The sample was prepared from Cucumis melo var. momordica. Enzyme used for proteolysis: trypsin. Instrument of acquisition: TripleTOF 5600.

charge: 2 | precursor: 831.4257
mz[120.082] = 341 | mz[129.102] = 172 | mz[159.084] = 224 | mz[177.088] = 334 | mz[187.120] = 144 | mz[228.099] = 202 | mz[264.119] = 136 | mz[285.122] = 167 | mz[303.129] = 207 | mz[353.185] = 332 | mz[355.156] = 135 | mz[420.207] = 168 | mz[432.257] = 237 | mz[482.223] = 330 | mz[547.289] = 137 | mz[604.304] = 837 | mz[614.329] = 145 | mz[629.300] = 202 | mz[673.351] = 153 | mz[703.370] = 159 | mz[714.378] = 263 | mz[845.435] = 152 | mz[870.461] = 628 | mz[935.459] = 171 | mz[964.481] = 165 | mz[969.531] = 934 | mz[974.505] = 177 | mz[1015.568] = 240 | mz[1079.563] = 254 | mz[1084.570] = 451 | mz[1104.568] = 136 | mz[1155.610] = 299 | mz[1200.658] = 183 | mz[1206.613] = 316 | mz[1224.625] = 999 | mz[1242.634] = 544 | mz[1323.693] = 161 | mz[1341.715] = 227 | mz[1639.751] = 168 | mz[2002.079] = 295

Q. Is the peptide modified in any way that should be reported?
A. Yes. Modification(s): cyclisation to pyroglutamate on the N-terminus.

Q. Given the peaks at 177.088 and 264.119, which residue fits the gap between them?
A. That is a gap of 87.031, so it matches serine (S) (residue mass 87.032).

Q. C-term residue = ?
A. Alanine, A.

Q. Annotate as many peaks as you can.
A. 177.088 y2, 264.119 y3, 420.207 y5, 353.185 b3, 482.223 b4, 629.300 b5, 870.461 b7, 969.531 b8, 1084.570 b9, 1155.610 b10, 1242.634 b11, 1341.715 b12, 303.129 y4-H2O, 1224.625 b11-H2O, 1323.693 b12-H2O, 120.082 Imm-F

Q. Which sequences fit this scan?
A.
* (pyro)-QLQEFKLVDASVGSSA [99%]

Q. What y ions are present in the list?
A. y2, y3 and y5.

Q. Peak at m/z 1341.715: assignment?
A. m/z 1341.715 = b12; the first 12 residues (QLQEFKLVDASV), charge 1+.

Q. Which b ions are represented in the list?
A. b3, b4, b5, b7, b8, b9, b10, b11 and b12.

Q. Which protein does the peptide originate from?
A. Cysteine proteinase inhibitor (E5676_scaffold16G00640, A0A5A7UKU2), residues 85 to 100.